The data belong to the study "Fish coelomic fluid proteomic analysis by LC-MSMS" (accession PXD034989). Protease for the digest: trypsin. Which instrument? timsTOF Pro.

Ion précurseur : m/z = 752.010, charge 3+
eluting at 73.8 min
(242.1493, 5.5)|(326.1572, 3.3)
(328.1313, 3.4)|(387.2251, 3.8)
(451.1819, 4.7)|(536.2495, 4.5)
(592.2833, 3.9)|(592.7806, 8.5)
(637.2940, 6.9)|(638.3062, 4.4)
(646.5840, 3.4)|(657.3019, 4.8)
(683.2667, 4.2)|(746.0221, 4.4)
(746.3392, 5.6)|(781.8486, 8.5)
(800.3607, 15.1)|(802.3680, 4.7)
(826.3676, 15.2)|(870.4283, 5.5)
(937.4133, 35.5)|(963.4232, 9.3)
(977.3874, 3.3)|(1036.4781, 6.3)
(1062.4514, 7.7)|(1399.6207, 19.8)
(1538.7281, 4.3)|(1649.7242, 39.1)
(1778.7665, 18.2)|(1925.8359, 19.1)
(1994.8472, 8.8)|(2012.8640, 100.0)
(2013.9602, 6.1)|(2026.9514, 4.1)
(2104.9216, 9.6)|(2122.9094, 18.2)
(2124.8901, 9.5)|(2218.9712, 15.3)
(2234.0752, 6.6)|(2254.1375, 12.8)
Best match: LQSFESYSEFVHYTMTER
Conf.: 99%
Elemental formula: C101H144N24O33S | Calculated mass: 2253.0048 Da | Matched intensity: 71% | Cleavages seen: 12 of 17 | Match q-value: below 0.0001 | Measured neutral mass: 2253.008 Da | Order not shown by the fragments: L1-Q2, S8-E9, M15-R18
Identified fragments: y16+ = 2012.86, y13+ = 1649.72, y7+ = 937.41, y11+ = 1399.62, y15+ = 1925.84, y14+ = 1778.77, y17-H2O+ = 2122.91, y6+ = 800.36, y15++ = 963.42, y16-H2O+ = 1994.85, y12++ = 781.85, y17-NH3++ = 1062.45, y5+ = 637.29, y8+ = 1036.48, parent-NH3+++ = 746.34, b2+ = 242.15, internal SFES = 451.18, y4+ = 536.25, y9++ = 592.28